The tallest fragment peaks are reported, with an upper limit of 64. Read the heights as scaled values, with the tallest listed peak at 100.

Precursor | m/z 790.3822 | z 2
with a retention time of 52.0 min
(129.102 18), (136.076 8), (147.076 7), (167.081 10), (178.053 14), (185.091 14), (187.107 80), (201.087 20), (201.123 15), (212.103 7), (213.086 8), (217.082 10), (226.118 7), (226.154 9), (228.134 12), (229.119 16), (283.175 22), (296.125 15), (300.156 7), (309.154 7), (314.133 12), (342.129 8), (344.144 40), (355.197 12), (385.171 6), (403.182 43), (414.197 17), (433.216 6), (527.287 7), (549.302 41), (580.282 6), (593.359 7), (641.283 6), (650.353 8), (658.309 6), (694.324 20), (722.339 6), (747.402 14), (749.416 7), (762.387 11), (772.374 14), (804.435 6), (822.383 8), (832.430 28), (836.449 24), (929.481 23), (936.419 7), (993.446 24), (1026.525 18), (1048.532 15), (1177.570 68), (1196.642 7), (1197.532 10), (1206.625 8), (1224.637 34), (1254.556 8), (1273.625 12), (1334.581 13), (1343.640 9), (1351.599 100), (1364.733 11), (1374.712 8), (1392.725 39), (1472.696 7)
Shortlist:
  KPTPPDLSPDEPSEA: 90%
Molecular formula: C68H106N16O27; Theoretical neutral mass: 1578.7413 Da; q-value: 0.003; Protein: Alpha-adducin (Add1, Q9QYC0); Location: 638-652; Measured neutral mass: 1578.750 Da
Peaks accounted for:
201.087 → y2-H2O
226.154 → b2
385.171 → y4-H2O
403.182 → y4
580.282 → b11-H2O(2+)
749.416 → b7
836.449 → b8
1048.532 → b10
1177.570 → b11
1343.640 → b13-H2O
1472.696 → b14-H2O

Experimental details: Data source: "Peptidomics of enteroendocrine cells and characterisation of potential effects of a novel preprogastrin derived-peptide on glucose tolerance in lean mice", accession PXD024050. The sample was obtained from Mus musculus. The spectra come from peptides that were not subjected to protease digestion. The spectra were recorded on Q Exactive.